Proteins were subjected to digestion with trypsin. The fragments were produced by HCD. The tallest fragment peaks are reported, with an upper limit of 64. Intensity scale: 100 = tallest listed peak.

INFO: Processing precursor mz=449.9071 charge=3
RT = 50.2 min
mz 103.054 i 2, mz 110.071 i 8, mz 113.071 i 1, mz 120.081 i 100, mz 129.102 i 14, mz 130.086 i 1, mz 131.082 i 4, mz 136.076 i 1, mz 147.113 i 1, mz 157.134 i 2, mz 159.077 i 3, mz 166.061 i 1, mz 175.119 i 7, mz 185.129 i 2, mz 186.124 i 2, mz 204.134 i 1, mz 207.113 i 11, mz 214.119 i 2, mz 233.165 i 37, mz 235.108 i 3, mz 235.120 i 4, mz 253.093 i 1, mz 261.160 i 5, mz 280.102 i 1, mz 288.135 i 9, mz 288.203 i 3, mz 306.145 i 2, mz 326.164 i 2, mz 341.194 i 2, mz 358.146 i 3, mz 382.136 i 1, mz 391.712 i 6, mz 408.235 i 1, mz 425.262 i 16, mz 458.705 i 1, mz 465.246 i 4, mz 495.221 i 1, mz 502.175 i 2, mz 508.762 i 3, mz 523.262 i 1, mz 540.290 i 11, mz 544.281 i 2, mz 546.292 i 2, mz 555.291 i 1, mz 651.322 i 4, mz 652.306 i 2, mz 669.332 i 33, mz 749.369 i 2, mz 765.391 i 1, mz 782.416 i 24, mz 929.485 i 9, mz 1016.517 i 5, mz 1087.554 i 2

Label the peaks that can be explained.
y1 +R 175.119, y2 +L 288.203, y3 +H 425.262, y4 +D 540.290, y5 +E 669.332, y6 +I 782.416, y6++ 391.712, y7 +F 929.485, y7++ 465.246, y8 +S 1016.517, y8++ 508.762, y9 +A 1087.554, y9++ 544.281, b2 +FI 261.160, y3-NH3 408.235, y4-NH3 523.262, y5-H2O 651.322, y5-NH3 652.306, y5-H2O++ 326.164, y6-NH3 765.391, a2 233.165, internal-AS-CO 131.082, internal-IA-CO 157.134, internal-AS 159.077, internal-IA 185.129, internal-SF-CO 207.113, internal-SF 235.108, internal-DH 253.093, internal-ASF-H2O 288.135, internal-ASF 306.145, internal-EDH 382.136, internal-IEDH 495.221, imm. H 110.071, imm. F 120.081

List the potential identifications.
FIASFIEDHLR
Assignment confidence: confident, 99%

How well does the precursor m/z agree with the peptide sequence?
Error in ppm: +0.9 (calculated m/z 449.9067).

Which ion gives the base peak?
m/z 120.081 is identified as imm. F, representing the immonium ion of phenylalanine.